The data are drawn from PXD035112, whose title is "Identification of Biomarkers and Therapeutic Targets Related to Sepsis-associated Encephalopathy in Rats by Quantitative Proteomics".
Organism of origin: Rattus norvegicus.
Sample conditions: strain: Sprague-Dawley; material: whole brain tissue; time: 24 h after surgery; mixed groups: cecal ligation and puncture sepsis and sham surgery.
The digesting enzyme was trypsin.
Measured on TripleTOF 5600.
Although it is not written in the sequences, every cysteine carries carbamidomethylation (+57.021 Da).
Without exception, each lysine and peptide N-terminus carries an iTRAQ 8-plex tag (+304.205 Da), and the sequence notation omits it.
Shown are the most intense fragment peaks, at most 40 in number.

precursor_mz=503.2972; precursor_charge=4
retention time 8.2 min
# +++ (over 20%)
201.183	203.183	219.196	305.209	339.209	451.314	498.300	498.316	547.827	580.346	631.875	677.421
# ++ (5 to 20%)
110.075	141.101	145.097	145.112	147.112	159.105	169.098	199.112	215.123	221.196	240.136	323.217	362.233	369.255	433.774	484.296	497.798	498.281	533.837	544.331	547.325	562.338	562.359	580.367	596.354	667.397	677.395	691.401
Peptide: KEEVPAAPEK (high)
Molecular formula: C69[13C]21H152N21[15N]3O26 | Calculated monoisotopic mass: 2009.1925 Da | Error: -16.3 ppm | Bond coverage: 9 of 9 | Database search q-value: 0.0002 | Protein: Neurofilament heavy polypeptide (Nefh, P16884) | Position in protein: 993-1002 | Taxon: Rattus norvegicus | Order not shown by the fragments: none
Interpreted peaks:
mz,ion
141.101,int. PA-CO
169.098,int. PA
305.209,whole tag
339.209,y3++
369.255,b1++
433.774,b2++
451.314,y1
498.300,b3++
547.827,b4++
562.359,y2-H2O
580.367,y2
596.354,b5++
631.875,b6++
667.397,b7++
677.421,y3